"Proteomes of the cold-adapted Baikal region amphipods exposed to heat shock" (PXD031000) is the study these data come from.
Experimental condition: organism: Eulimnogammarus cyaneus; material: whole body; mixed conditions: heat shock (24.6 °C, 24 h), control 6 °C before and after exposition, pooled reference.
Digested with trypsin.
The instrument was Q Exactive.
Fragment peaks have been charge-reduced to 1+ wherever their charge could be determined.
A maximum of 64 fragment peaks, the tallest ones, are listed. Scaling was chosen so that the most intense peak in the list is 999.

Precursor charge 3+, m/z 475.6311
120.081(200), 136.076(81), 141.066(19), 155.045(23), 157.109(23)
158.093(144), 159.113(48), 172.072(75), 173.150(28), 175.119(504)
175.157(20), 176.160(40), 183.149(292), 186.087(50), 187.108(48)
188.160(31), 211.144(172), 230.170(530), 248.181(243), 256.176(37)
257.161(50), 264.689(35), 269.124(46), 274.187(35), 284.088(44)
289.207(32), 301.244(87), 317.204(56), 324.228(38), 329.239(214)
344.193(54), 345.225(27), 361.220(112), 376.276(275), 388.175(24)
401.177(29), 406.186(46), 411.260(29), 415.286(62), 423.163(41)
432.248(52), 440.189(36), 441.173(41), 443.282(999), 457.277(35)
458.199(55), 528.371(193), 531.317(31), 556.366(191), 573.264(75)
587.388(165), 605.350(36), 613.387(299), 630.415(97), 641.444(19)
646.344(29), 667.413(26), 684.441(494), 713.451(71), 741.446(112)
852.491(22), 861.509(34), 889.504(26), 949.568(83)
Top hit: [TMT6plex]-VNIGQPIISVR
ID confidence: 0.99
Lower-ranked matches: none in contention
Mods: a TMT 6/10/11-plex tag on the N-terminus; Formula: C61[13C]4H114N17[15N]O17; Precursor error: +0.1 ppm; Explained intensity: 72%; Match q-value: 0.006; Observed mass: 1423.871 Da
Peak assignments: 157.109 [y1-H2O], 158.093 [y1-NH3], 159.113 [internal-SV-CO], 175.119 [y1], 183.149 [internal-PI-CO], 186.087 [internal-GQ], 187.108 [internal-SV], 211.144 [internal-PI], 230.170 [intact tag], 256.176 [y2-H2O], 257.161 [y2-NH3], 274.187 [y2], 301.244 [a1], 324.228 [internal-PII], 329.239 [b1], 344.193 [y3-NH3], 361.220 [y3], 411.260 [internal-PIIS], 415.286 [a2], 443.282 [b2], 457.277 [y4-NH3], 528.371 [a3], 556.366 [b3], 587.388 [y5], 613.387 [b4], 667.413 [y6-NH3], 684.441 [y6], 713.451 [a5], 741.446 [b5], 852.491 [y8-NH3]